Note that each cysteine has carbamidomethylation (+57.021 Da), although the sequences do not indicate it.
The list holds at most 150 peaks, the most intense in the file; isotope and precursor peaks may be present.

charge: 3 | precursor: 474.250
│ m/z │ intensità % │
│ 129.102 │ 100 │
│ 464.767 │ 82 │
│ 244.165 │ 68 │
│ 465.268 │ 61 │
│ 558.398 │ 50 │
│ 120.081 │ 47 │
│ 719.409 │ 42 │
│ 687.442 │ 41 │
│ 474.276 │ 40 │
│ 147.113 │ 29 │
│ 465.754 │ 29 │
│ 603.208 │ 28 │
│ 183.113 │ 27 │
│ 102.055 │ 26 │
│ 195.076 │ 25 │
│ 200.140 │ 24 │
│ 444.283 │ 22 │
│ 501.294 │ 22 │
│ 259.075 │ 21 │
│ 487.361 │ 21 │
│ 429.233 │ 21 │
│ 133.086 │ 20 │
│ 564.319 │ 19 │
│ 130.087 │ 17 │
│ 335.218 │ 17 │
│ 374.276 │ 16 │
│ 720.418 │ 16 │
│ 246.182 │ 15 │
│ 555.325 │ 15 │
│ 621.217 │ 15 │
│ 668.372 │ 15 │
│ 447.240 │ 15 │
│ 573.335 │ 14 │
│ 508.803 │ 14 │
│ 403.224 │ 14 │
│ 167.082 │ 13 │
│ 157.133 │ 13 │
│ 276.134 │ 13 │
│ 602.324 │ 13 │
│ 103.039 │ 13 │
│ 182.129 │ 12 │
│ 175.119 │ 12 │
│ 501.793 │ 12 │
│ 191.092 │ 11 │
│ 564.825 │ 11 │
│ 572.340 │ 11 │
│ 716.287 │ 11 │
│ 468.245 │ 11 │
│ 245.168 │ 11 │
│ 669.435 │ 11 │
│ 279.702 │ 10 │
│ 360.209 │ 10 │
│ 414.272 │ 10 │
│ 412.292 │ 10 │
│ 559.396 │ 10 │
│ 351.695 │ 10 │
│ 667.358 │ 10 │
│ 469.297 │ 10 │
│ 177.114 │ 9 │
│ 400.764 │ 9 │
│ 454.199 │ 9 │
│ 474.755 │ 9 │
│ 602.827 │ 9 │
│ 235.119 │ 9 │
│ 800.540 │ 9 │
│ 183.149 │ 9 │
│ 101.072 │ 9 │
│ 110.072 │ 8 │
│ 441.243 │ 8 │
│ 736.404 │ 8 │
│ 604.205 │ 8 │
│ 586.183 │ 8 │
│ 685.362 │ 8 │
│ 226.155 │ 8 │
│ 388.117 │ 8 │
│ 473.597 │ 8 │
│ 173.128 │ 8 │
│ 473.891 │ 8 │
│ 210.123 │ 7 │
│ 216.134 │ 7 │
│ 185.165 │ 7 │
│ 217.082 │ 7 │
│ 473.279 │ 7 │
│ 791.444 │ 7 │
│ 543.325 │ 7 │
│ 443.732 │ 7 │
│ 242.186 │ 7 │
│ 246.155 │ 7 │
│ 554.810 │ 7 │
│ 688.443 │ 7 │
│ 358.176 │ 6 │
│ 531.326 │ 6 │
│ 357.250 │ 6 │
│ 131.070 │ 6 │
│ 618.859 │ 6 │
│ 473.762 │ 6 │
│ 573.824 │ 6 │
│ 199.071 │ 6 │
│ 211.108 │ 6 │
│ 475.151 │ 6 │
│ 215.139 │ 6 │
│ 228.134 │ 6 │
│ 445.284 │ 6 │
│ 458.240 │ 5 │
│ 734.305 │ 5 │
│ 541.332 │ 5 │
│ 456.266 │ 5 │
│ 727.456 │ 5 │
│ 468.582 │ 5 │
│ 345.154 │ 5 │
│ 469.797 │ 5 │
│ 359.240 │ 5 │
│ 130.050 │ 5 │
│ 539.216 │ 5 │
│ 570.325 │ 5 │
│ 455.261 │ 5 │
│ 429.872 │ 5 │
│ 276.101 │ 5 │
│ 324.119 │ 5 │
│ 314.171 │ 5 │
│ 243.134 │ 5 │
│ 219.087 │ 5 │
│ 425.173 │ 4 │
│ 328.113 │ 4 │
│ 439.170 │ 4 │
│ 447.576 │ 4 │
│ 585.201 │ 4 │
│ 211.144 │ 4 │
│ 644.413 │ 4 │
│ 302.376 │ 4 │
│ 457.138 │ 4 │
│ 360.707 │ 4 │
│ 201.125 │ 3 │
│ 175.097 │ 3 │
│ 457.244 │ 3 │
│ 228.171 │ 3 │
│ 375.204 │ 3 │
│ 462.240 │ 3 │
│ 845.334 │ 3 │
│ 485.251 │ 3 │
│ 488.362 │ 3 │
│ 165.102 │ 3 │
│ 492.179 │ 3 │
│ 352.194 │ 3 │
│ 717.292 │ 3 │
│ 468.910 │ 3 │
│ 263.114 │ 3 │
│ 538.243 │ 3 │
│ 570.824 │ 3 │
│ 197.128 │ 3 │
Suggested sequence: QM[Oxidation]ESELEALKVK 99%
Calculated mass: 1419.7279 Da | Cleavages seen: 10 of 11 | Organism: Homo sapiens | Neutral mass: 1419.728 Da | Stretches of unproven order: Q1-M2
Assigned peaks:
  101.07 a(1)
  102.06 immonium E
  129.10 y(1)-18
  130.09 y(1)-17
  147.11 y(1)
  228.17 y(2)-18
  246.18 y(2)
  259.08 b(2)-17
  276.10 b(2)
  279.70 y(5)^2+
  314.17 int LEA
  335.22 y(6)-18^2+
  357.25 y(3)-17
  374.28 y(3)
  388.12 b(3)-17
  400.76 y(7)^2+
  412.29 int ALKV
  468.25 prec-18^3+
  468.58 prec-18^3+ isotope
  487.36 y(4)
  488.36 y(4) isotope
  492.18 b(4)
  508.80 y(9)^2+
  558.40 y(5)
  559.40 y(5) isotope
  564.32 y(10)-18^2+
  564.83 y(10)-18^2+ isotope
  603.21 b(5)-18
  621.22 b(5)
  669.44 y(6)-18
  687.44 y(6)
  688.44 y(6) isotope
  716.29 b(6)-18
  717.29 b(6)-18 isotope
  734.31 b(6)
  845.33 b(7)-18

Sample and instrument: In terms of species, the sample is from Homo sapiens. The sample: material: cultured breast cancer cells. The proteins had been digested by trypsin. How were the ions fragmented? By HCD.